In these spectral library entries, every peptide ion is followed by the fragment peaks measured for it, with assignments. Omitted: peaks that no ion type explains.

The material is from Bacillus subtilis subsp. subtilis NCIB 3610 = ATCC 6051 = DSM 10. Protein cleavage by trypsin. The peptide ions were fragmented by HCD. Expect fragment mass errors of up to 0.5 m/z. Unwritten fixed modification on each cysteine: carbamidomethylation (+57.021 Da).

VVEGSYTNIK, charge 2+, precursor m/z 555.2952
363.13 (25.1)(y6^2)  374.12 (31.9)(y3)  456.11 (34.0)(y8^2)  475.26 (42.8)(y4)  546.53 (77.6)(precursor-H2O^2)
782.28 (54.2)(y7)  911.42 (100.0)(y8)  912.38 (29.4)(y8 13C)
Est. probability: 99%

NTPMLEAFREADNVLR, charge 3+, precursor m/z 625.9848
216.14 (8.2)(b2)  501.18 (11.7)(y4)  502.16 (3.2)(y4 13C)  554.42 (29.3)(y14^3)  560.23 (2.7)(y9^2)
595.92 (9.1)(y10^2)  620.21 (15.4)(precursor-H2O^3)  660.48 (19.7)(y11^2)  687.20 (3.7)(y6)  717.04 (35.5)(y12^2)
773.25 (5.5)(y13-H2O^2)  782.62 (28.7)(y13^2)  816.24 (2.7)(y7)  831.11 (100.0)(y14^2)
Est. probability: 99%